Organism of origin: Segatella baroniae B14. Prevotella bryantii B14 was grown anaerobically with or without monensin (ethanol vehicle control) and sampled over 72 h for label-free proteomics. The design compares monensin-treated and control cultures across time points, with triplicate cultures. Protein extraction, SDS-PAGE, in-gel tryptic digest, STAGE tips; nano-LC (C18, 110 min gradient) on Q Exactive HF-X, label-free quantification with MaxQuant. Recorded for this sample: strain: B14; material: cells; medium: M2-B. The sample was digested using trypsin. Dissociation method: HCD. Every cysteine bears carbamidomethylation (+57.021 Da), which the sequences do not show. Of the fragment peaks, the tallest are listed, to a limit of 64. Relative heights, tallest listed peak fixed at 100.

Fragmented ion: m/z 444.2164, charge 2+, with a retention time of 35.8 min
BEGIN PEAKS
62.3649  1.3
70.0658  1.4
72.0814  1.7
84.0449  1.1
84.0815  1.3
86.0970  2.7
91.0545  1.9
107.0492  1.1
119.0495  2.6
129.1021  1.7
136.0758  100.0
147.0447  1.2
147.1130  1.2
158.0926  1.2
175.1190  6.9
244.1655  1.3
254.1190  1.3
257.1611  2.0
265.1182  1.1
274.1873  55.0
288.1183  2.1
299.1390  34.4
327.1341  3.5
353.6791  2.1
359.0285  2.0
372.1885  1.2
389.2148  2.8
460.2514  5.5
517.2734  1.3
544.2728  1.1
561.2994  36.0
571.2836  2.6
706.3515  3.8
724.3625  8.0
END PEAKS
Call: YYTADVR 99%
PTMs: none
Elemental formula: C40H58N10O13
Precursor error: -0.3 ppm
Measured neutral mass: 886.418 Da
Fragment assignments:
BEGIN PEAKS
62.3649  1.3 <?>
70.0658  1.4 <?>
72.0814  1.7 <immonium V>
84.0449  1.1 <?>
84.0815  1.3 <?>
86.0970  2.7 <?>
91.0545  1.9 <?>
107.0492  1.1 <?>
119.0495  2.6 <?>
129.1021  1.7 <?>
136.0758  100.0 <immonium Y>
147.0447  1.2 <?>
147.1130  1.2 <?>
158.0926  1.2 <y1-NH3>
175.1190  6.9 <y1>
244.1655  1.3 <?>
254.1190  1.3 <?>
257.1611  2.0 <y2-NH3>
265.1182  1.1 <int. YT>
274.1873  55.0 <y2>
288.1183  2.1 <int. TAD>
299.1390  34.4 <a2>
327.1341  3.5 <b2>
353.6791  2.1 <y6-H2O++>
359.0285  2.0 <?>
372.1885  1.2 <y3-NH3>
389.2148  2.8 <y3>
460.2514  5.5 <y4>
517.2734  1.3 <?>
544.2728  1.1 <y5-NH3>
561.2994  36.0 <y5>
571.2836  2.6 <?>
706.3515  3.8 <y6-H2O>
724.3625  8.0 <y6>
END PEAKS